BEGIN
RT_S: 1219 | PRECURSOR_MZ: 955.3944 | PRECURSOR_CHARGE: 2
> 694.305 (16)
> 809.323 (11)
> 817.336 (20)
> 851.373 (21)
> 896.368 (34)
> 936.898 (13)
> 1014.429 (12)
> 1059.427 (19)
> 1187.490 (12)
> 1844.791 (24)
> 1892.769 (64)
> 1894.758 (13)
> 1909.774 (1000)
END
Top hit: FEDLAM[Oxidation]QYSDC[Carbamidomethyl]NSGTR - 90%
Mods: oxidation on M6 and carbamidomethylation on C11 | Formula: C77H116N22O31S2 | Monoisotopic mass: 1908.7618 Da | Precursor error: +6.5 ppm | Cleavages seen: 6 of 15 | Precursor neutral mass: 1908.774 Da | Order not fixed by the main ion series: F1-E2, D3-M6, C11-R16
Peak annotations: 694.305 [y6] | 809.323 [y7] | 817.336 [y14++] | 851.373 [b7] | 896.368 [y8] | 1014.429 [b8] | 1059.427 [y9] | 1187.490 [y10]

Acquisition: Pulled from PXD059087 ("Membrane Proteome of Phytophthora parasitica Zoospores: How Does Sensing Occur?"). The sample was obtained from Phytophthora nicotianae. The protease used was trypsin. The mass spectrometer was timsTOF Pro.